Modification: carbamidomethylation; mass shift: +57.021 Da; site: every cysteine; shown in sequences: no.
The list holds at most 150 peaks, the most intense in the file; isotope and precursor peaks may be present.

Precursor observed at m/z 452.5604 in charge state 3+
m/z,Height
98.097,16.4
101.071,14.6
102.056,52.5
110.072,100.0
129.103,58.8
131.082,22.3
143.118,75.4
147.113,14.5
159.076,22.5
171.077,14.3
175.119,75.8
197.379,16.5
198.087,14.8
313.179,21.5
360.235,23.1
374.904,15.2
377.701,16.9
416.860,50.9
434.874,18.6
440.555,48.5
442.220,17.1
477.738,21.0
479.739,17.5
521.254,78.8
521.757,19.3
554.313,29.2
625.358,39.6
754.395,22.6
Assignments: 101.071 [a1]; 102.056 [immonium E]; 110.072 [immonium H]; 131.082 [internal SA-CO]; 159.076 [internal SA]; 175.119 [y1]; 198.087 [b2-H2O]; 313.179 [y6^2]; 360.235 [y3]; 377.701 [y7^2]; 442.220 [y8^2]; 477.738 [y9^2]; 521.254 [y10^2]; 521.757 [y10^2 M+1]; 554.313 [y5]; 625.358 [y6]; 754.395 [y7]
Top candidate: QSVSAEEAGHGKR
Reliability: secure, 99%
Molecular formula: C54H90N20O21
Share of listed intensity explained: 63%
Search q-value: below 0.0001
From protein: HTH OST-type domain-containing protein (MXAN_0030, Q1DGB0)
Position in protein: 169-181
Species: Myxococcus xanthus
Measured neutral mass: 1354.659 Da

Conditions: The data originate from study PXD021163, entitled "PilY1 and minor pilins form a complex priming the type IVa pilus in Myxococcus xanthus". Sample species: Myxococcus xanthus DK 1622. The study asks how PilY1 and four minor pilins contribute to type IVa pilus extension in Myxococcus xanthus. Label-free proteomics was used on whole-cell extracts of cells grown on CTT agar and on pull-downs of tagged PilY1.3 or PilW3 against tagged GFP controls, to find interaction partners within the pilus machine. The sample: strain: DK1622 derivative. Peptides were generated by digestion with trypsin. Measurements were performed with Q Exactive as the instrument.